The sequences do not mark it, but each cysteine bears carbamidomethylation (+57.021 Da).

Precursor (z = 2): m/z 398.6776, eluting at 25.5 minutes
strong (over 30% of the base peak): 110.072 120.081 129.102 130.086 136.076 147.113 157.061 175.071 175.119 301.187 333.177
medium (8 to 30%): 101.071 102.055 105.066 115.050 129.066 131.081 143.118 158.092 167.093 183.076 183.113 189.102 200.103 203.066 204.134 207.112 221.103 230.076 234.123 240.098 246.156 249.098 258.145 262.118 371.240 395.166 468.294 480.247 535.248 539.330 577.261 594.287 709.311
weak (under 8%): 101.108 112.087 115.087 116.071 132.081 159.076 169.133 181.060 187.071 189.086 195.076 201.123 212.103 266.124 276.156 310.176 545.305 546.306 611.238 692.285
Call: SDNFGEK
ID confidence: 0.99
Modifications: none | Formula: C33H49N9O14 | Calculated mass: 795.3399 Da | Precursor error: +0.9 ppm | Matched intensity: 35% | From protein: Calretinin (Calb2, Q08331) | Residues: 61-67 | Protein's organism: Mus musculus | Neutral mass: 795.341 Da | Residues whose order the peaks leave open: none
Fragment ions:
m/z 147.113: y1
m/z 276.156: y2
m/z 333.177: y3
m/z 480.247: y4
m/z 594.287: y5
m/z 709.311: y6
m/z 203.066: b2
m/z 129.102: y1-18
m/z 130.086: y1-17
m/z 258.145: y2-18
m/z 577.261: y5-17
m/z 692.285: y6-17
m/z 175.071: a2
m/z 101.108: imm(K)
m/z 102.055: imm(E)
m/z 120.081: imm(F)

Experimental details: The origin of the sample is Mus musculus. Experimental condition: strain: C57BL/6J; material: hippocampus; time: 7 days after status epilepticus induction. Enzymatic digestion was performed using trypsin. MS used: Q Exactive.